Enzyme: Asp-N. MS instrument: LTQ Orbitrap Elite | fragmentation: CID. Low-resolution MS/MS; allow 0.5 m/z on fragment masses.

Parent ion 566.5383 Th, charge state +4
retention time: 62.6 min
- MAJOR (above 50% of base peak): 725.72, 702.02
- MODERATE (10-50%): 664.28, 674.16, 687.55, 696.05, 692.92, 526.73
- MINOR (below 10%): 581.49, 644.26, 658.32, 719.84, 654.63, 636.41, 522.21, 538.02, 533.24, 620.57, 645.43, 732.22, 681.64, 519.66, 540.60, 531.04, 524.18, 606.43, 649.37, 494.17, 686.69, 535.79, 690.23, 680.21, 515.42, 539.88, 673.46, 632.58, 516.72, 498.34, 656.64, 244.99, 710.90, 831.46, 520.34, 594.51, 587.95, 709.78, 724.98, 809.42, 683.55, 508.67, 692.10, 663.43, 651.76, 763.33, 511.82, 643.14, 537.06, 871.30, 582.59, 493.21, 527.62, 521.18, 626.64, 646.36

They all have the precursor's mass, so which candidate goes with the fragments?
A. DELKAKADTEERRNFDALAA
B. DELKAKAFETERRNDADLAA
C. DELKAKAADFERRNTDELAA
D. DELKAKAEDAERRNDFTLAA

DELKAKAEDAERRNDFTLAA, option D. How many b and y ions match? 11 for A, 9 for B, 11 for C and 13 for D.

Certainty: high, 99%
Labelled peaks:
522.21	y5
674.16	y18^3
581.49	b15^3
664.28	b17^3
702.02	b18^3
725.72	b19^3
696.05	b18-H2O^3 or b18-NH3^3